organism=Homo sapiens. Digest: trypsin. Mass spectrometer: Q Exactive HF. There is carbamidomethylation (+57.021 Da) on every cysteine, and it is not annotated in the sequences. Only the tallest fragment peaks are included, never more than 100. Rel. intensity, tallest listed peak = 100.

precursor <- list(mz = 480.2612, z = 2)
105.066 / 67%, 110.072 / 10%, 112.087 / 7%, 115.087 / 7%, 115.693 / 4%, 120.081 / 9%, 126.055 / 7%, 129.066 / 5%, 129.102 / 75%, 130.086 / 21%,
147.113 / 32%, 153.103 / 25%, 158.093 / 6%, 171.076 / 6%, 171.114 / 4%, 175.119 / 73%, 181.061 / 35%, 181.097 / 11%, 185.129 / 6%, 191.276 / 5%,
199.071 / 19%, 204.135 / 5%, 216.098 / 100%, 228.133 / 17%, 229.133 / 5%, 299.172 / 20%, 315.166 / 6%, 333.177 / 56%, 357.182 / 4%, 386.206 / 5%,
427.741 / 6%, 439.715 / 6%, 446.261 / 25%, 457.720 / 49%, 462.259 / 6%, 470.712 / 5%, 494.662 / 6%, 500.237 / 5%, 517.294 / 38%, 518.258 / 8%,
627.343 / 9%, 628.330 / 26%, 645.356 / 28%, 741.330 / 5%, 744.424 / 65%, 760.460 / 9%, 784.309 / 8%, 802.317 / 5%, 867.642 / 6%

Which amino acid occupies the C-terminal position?
Lysine (K)

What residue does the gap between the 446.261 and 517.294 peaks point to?
The peaks are 71.033 apart, matching alanine (A) with residue mass 71.037.

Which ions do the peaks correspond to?
y1-H2O (129.102), y1-NH3 (130.086), y1 (147.113), int. IG (171.114), int. AI (185.129), b2-NH3 (199.071), b2 (216.098), int. QV (228.133), int. VQA (299.172), b3 (315.166), y3 (333.177), y8-H2O++ (427.741), y4 (446.261), y5 (517.294), b6 (627.343), y6-NH3 (628.330), y6 (645.356), y7 (744.424)

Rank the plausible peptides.
SQVQAIGEK (99%)

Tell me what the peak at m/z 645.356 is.
At m/z 645.356: y6, corresponding to the last 6 residues (QAIGEK), charge 1+.

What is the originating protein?
WASH complex subunit 1 (WASHC1, A8K0Z3), residues 60 to 68 (not unique: other genes encoding it, 4).